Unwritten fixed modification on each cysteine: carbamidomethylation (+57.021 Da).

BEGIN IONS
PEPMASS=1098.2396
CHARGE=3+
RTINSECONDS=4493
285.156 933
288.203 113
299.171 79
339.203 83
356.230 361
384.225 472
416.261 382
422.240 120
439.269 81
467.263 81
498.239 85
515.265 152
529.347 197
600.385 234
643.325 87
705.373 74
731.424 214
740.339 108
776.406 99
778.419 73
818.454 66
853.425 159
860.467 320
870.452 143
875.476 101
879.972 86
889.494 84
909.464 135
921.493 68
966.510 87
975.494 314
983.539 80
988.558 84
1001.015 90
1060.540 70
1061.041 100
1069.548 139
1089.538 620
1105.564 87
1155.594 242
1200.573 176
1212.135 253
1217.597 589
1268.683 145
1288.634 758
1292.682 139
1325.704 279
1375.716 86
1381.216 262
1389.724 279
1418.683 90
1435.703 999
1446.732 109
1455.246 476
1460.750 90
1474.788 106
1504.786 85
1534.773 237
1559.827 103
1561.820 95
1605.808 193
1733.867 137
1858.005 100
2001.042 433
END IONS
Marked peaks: b3+ = 285.156 | y2+ = 288.203 | AVQ internal = 299.171 | a4+ = 356.230 | b4+ = 384.225 | y4+ = 416.261 | PAVQA internal = 467.263 | b5-NH3+ = 498.239 | b5+ = 515.265 | y5+ = 529.347 | y6+ = 600.385 | b6+ = 643.325 | y7+ = 731.424 | b7-NH3+ = 740.339 | b8-NH3+ = 853.425 | y8+ = 860.467 | b8+ = 870.452 | b17++ = 879.972 | b9-NH3+ = 966.510 | y9+ = 975.494 | b9+ = 983.539 | y19++ = 1001.015 | y20-H2O++ = 1060.540 | y20-NH3++ = 1061.041 | y20++ = 1069.548 | y10+ = 1089.538 | y11-NH3+ = 1200.573 | y23++ = 1212.135 | y11+ = 1217.597 | y24++ = 1268.683 | y12+ = 1288.634 | b12+ = 1292.682 | y25++ = 1325.704 | y26-NH3++ = 1381.216 | b13+ = 1389.724 | y13-NH3+ = 1418.683 | y13+ = 1435.703 | y27-NH3++ = 1446.732 | y27++ = 1455.246 | y28++ = 1504.786 | y14+ = 1534.773 | b15+ = 1559.827 | y15+ = 1605.808 | y16+ = 1733.867 | b18+ = 1858.005 | y19+ = 2001.042
Peptide matches: {"GLNVMQNLLTAHPAVQAVFAQNDEMALGALR": "almost certain"}
Calculated mass: 3291.6856 Da; Share of listed intensity explained: 87%; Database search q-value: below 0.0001; Source protein: Ribose import binding protein RbsB (rbsB, A0A6L9JT43); Residues: 194-224; Organism: Photorhabdus laumondii; Order taken from the database: G1-N3, T10-A11, A14-V15, G28-A29, L30-R31

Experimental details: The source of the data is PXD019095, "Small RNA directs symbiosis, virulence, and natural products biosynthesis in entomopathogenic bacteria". The specimen is from Photorhabdus laumondii. Enzyme used for proteolysis: trypsin. The instrument was Q Exactive.